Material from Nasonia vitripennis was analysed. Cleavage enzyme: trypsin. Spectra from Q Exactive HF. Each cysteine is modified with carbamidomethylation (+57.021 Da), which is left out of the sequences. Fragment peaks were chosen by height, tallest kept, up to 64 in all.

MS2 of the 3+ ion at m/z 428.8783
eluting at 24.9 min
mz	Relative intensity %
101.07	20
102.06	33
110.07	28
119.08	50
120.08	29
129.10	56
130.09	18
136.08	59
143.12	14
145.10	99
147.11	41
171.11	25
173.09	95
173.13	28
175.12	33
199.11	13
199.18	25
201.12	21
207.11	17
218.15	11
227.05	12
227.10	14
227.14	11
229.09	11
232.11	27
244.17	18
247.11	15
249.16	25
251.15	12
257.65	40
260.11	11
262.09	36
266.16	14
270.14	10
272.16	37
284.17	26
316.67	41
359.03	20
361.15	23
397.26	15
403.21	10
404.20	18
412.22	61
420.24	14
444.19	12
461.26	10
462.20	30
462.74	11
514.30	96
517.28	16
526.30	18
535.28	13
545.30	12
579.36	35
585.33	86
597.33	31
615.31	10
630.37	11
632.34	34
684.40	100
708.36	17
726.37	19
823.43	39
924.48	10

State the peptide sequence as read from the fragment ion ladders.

The 3+ precursor at m/z 428.8783 corresponds to a neutral mass of 1283.613 Da.

y ladder, starting at 19.018 for water plus a proton, read from the C-terminus:
y1 147.11: +128.09 = K
y2 284.17: +137.06 = H
y3 397.26: +113.09 = L/I
y4 526.30: +129.04 = E
y5 597.33: +71.03 = A
y6 726.37: +129.04 = E
y7 823.43: +97.06 = P
y8 924.48: +101.05 = T
From the last y ion up to MH+: 360.14 = residues not identified by this step

b ions: N-terminus first, starting mass one proton (1.007):
b2 262.09: +261.08 = possibly C(+57.02) + T, or M(+15.99) + N (order not shown)
b3 361.15: +99.06 = V
b4 462.20: +101.05 = T

These steps get as far as {261.08}VTPEAELHK, leaving the gaps open. Mass does not tell L from I, so L stands for either.

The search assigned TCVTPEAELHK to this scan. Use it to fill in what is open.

TC(+57.02) accounts for the 261.08 gap (calc. 261.078).
Whole peptide: calculated 1283.618 Da, measured 1283.613.

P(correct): 99%
Matched peaks: immonium E (102.06), immonium H (110.07), y1-H2O (129.10), y1-NH3 (130.09), y1 (147.11), b2 (262.09), y2-H2O (266.16), y2 (284.17), b3 (361.15), y3 (397.26), y7-H2O++ (403.21), y7++ (412.22), b4-H2O (444.19), b4 (462.20), y8++ (462.74), y4 (526.30), y5 (597.33), y6-H2O (708.36), y6 (726.37), y7 (823.43), y8 (924.48)
Likely also present: TAVAPIER (2+), giving b2 (173.09), y1 (175.12), b3 (272.16), y4 (514.30), y5 (585.33), y6 (684.40)